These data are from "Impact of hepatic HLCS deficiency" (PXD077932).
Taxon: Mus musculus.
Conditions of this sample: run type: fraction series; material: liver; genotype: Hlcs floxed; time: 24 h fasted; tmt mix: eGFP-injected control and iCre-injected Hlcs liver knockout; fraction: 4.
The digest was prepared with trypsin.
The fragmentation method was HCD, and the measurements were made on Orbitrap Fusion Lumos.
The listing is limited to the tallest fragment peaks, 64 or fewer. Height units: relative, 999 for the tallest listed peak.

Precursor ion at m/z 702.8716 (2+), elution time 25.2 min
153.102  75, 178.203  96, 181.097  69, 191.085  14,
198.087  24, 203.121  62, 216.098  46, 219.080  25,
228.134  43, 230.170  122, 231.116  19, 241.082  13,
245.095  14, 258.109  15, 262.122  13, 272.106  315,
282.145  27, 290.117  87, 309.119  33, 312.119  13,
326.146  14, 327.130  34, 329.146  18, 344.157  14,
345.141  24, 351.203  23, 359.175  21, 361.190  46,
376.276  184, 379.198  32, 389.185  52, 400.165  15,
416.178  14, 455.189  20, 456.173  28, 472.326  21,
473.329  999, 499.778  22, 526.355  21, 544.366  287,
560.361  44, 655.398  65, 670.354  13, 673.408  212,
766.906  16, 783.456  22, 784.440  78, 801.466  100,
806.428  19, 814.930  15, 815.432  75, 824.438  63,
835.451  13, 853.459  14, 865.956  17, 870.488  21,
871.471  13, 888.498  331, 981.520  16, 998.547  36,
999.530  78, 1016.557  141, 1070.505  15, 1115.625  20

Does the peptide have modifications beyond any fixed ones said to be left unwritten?
Yes. What should be reported: a TMT 6/10/11-plex tag on K11.

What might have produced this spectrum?
ASMVQSQEAPK[+229.1629]
Est. probability: 99%

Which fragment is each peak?
internal-SM-CO	191.085
internal-QS-H2O	198.087
internal-MV-CO	203.121
internal-QS	216.098
internal-SM	219.080
internal-VQ	228.134
cleaved tag	230.170
internal-MV	231.116
internal-QE	258.109
a3	262.122
b3-H2O	272.106
b3	290.117
internal-QSQ-H2O	326.146
internal-SQE-H2O	327.130
internal-QEA	329.146
internal-QSQ	344.157
internal-SQE	345.141
internal-MVQ	359.175
a4	361.190
y1	376.276
b4	389.185
internal-SQEA	416.178
y2	473.329
y7-H2O++	499.778
y3-H2O	526.355
y3	544.366
y4-H2O	655.398
y4	673.408
y5-H2O	783.456
y5-NH3	784.440
y5	801.466
y6-H2O	870.488
y6-NH3	871.471
y6	888.498
y7-H2O	998.547
y7-NH3	999.530
y7	1016.557
y8	1115.625